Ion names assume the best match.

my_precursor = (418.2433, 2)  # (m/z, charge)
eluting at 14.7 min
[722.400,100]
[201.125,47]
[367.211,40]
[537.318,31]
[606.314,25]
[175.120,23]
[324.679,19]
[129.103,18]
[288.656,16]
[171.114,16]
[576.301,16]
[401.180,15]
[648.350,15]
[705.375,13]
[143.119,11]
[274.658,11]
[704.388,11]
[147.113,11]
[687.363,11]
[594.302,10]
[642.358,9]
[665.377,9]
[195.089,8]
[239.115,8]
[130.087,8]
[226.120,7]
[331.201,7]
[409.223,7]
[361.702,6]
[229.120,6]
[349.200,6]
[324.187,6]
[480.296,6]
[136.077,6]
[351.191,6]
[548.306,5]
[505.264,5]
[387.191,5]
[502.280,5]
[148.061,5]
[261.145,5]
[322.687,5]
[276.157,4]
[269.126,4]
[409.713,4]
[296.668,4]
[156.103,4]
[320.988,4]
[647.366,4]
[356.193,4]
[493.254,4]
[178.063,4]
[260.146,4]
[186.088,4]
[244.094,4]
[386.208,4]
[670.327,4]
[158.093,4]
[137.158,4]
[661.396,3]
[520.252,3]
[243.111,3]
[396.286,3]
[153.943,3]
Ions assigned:
mz,ion
147.113,y1 +K
367.211,y3 +HT[Dehydrated]
480.296,y4 +I
537.318,y5 +G
665.377,y6 +Q
722.400,y7 +G
361.702,y7²⁺
171.114,b2 +IG
356.193,b4 +QG
129.103,y1-H2O
130.087,y1-NH3
349.200,y3-H2O
647.366,y6-H2O
648.350,y6-NH3
324.187,y6-H2O²⁺
324.679,y6-NH3²⁺
704.388,y7-H2O
705.375,y7-NH3
143.119,a2
158.093,int. GQ-CO
186.088,int. GQ
243.111,int. GQG
Best candidate: IGQGIHT[Dehydrated]K
Match confidence: highly likely, 90%
Modified residues: dehydration on T7 | Elemental formula: C37H62N12O10 | Monoisotopic mass: 834.4712 Da | Mass error: +1.0 ppm | Source protein: 60S ribosomal protein L3 (LOC113506956, A0A7E5WYP5) | Protein's organism: Trichoplusia ni | Measured neutral mass: 834.472 Da

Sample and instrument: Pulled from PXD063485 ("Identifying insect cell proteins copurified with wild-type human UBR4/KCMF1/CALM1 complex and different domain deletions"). Organism(s): Trichoplusia ni. The sample: strain: High Five cells; material: purified recombinant human UBR4/KCMF1/CALM1 complex with copurified insect proteins; extract: HisTrap affinity and size-exclusion purification. Digestion enzyme: trypsin. Instrument: Orbitrap Exploris 480; fragmentation: HCD.